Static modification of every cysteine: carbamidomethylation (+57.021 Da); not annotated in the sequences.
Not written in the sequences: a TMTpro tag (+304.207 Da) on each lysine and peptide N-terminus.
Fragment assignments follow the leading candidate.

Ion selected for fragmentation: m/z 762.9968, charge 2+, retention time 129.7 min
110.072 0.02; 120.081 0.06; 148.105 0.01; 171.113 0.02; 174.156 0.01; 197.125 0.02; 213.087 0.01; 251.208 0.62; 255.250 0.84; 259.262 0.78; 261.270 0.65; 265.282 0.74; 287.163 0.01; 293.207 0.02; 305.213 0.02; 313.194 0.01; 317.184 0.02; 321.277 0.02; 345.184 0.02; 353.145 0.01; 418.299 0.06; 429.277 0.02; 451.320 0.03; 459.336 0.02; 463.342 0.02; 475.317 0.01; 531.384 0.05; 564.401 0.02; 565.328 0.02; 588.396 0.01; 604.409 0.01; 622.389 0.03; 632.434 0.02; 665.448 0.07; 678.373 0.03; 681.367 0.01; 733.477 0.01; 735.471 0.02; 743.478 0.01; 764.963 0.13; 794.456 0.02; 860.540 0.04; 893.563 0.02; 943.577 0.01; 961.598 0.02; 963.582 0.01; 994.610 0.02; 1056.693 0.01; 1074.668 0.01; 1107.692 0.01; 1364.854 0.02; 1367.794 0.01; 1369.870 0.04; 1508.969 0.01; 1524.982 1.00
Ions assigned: [(451.320, "y1"), (564.401, "y2"), (665.448, "y3"), (893.563, "y5"), (994.610, "y6"), (1107.692, "y7"), (418.299, "b1"), (531.384, "b2"), (632.434, "b3"), (860.540, "b5"), (961.598, "b6"), (1074.668, "b7"), (943.577, "b6-H2O"), (1524.982, "parent"), (305.213, "intact tag")]
Plausible peptides:
1. LLTEVTLK, probability 0.90
Modifications: only the fixed ones; Molecular formula: C58[13C]14H127N11[15N]4O19; Error: +0.4 ppm; Matched intensity: 24%; Bond coverage: 6 of 7; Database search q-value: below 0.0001; Protein's organism: Cricetulus griseus; Neutral mass: 1523.979 Da

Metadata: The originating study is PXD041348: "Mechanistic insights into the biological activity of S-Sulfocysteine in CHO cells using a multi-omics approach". Sample organism: Cricetulus griseus. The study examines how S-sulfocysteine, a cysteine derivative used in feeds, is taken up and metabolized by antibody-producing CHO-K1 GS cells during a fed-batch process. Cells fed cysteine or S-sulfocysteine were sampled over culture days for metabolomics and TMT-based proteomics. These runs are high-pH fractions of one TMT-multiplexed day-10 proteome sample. Recorded for this sample: run type: fraction series; strain: CHO-K1 GS; material: cells; extract: tryptic peptides, high pH reversed-phase fraction; fraction: fraction 4. Proteins were cut into peptides with trypsin. These spectra were measured on timsTOF Pro.